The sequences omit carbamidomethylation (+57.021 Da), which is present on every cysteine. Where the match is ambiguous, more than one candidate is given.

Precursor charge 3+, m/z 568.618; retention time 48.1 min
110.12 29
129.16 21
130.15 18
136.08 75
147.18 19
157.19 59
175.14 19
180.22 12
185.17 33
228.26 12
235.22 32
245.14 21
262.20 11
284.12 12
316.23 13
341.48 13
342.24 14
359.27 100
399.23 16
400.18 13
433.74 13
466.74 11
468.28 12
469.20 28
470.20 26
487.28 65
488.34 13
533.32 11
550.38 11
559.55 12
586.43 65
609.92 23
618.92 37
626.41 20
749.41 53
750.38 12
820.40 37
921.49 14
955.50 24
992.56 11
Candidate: ALGPEPM[Oxidation]ATAYVQPSR
How sure: 0.99
PTMs: oxidation on M7
Elemental formula: C74H118N20O24S
Monoisotopic mass: 1702.8349 Da
Cleavages seen: 11 of 15
Peaks accounted for:
ion	m/z
y1	175.14
y2	262.20
y3	359.27
y3++	180.22
y4	487.28
y5	586.43
y6	749.41
y7	820.40
y8	921.49
y9	992.56
y11++	618.92
b2	185.17
b5	468.28
b10	955.50
y2-NH3	245.14
y3-NH3	342.24
b9-H2O++	433.74
a2	157.19
b10-H2O++ or y4-H2O	469.20
imm(Y)	136.08
y4 isotope	488.34
y6 isotope	750.38

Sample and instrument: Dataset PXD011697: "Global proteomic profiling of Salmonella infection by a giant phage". Conditions of this sample: organism: Salmonella enterica serovar Typhimurium; material: cells; medium: M9CA medium with glucose. Protein digestion was performed with trypsin. Instrument of acquisition: Orbitrap Fusion Lumos. Fragment masses are of low resolution, good to about 0.5 m/z.